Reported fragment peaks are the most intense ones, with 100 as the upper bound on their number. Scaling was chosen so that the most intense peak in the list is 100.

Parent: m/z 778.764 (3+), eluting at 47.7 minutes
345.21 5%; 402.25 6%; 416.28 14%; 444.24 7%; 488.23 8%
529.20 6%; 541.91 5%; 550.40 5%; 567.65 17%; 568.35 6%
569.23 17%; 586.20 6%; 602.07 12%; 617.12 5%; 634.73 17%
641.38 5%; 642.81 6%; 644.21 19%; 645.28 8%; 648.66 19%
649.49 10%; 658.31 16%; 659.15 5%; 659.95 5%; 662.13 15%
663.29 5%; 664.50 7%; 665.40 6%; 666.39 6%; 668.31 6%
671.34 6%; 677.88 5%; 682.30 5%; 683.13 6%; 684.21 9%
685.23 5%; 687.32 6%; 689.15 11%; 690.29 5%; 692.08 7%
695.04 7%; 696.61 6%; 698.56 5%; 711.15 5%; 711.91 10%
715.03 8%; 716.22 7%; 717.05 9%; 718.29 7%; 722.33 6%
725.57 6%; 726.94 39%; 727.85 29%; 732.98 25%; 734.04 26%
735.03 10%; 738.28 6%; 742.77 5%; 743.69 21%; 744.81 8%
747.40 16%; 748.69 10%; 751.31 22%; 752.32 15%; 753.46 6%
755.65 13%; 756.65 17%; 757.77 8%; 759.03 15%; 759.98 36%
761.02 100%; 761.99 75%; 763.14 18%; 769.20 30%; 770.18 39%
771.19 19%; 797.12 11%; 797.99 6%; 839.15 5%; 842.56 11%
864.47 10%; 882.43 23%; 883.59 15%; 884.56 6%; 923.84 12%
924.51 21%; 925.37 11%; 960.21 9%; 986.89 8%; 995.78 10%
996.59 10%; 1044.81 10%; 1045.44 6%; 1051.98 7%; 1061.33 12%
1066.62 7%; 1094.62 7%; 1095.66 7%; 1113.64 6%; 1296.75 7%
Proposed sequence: TISGEPALLPSPEAEAIELAVVK [high]
Mods: none | Elemental formula: C105H176N24O35 | Theoretical neutral mass: 2333.2730 Da | Intensity explained: 22% | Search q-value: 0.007 | From protein: NMDA receptor synaptonuclear signaling and neuronal migration factor (NSMF, Q6X4W1) | Residues: 103-125 | Taxon: Homo sapiens | Measured neutral mass: 2333.270 Da | Termini: one end was not made by the enzyme | Order taken from the database: T1-E5, P6-L8, P10-S11, E13-A14, A16-I17
Assigned peaks:
- 726.94: y14++
- 769.20: b8
- 882.43: b9
- 751.31: b8-H2O
- 634.73: y12++
- 658.31: y6
- 883.59: b9 iso1
- 416.28: y4
- 923.84: y18++
- 842.56: y8
- 1044.81: b21++
- 995.78: b20++
- 960.21: b19++
- 488.23: b5
- 1094.62: b22++
- 1066.62: b11
- 586.20: y11++
- 529.20: y5
- 345.21: y3
- 682.30: b14++
- 659.15: y6 iso1

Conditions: organism=Homo sapiens. The study asks how NSMF contributes to the replication stress response and ATR stimulation. To find NSMF-associated proteins, SFB-tagged NSMF was expressed in HEK293T cells and immunoprecipitated, and the co-purified proteins were identified by LC-MS/MS against a mock pull-down control. The sample: strain: HEK293T; material: cell lysate; extract: FLAG-M2 immunoprecipitation, in-gel digest. Proteolysis: trypsin. How were the spectra acquired? On Orbitrap Fusion Lumos, using CID. Fragment masses are of low resolution, good to about 0.5 m/z.